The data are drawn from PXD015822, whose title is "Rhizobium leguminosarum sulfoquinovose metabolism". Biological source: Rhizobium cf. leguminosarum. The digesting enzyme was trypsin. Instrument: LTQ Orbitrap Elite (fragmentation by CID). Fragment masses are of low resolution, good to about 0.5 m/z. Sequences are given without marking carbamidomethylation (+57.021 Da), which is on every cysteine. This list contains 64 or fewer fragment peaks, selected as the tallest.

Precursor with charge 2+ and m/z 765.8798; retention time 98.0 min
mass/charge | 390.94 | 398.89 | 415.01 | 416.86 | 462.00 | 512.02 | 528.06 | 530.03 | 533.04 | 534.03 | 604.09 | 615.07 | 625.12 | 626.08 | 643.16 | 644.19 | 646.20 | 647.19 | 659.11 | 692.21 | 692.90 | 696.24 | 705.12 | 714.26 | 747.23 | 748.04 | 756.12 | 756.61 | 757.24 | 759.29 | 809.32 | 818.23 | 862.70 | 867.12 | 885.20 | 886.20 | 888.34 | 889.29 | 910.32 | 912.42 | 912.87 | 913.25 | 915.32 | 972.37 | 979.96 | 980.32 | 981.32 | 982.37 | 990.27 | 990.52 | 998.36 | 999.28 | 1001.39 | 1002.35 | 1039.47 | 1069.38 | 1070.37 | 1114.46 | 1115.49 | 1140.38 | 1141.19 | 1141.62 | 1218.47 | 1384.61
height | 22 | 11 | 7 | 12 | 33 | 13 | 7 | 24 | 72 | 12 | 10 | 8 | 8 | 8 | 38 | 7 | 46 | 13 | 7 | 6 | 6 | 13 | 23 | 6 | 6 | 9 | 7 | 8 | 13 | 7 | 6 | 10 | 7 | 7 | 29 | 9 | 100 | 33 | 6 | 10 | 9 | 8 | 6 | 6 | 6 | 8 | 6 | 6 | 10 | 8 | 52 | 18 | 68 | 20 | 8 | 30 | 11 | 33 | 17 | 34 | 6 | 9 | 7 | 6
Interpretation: DDGELIEILAADEK
Probability: 99%
Molecular formula: C65H107N15O27; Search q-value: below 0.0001; Precursor neutral mass: 1529.745 Da
Fragment annotation: y(3) 390.94 | y(4) 462.00 | y(5) 533.04 | y(6) 646.20 | y(7) 759.29 | y(8) 888.34 | y(9) 1001.39 | y(10) 1114.46 | b(4) 416.86 | b(5) 530.03 | b(6) 643.16 | b(8) 885.20 | b(9) 998.36 | b(10) 1069.38 | b(11) 1140.38 | b(13) 1384.61 | b(4)-H2O 398.89 | b(5)-H2O 512.02 | b(6)-H2O 625.12 | b(6)-NH3 626.08 | b(8)-H2O 867.12 | b(9)-H2O 980.32 | a(6) 615.07 | parent-H2O^2+ 756.61 | y(5) iso1 534.03 | b(6) iso1 644.19 | y(6) iso1 647.19 | b(8) iso1 886.20 | y(8) iso1 889.29 | b(9) iso1 999.28 | y(9) iso1 1002.35 | b(10) iso1 1070.37 | y(10) iso1 1115.49 | b(11) iso1 1141.19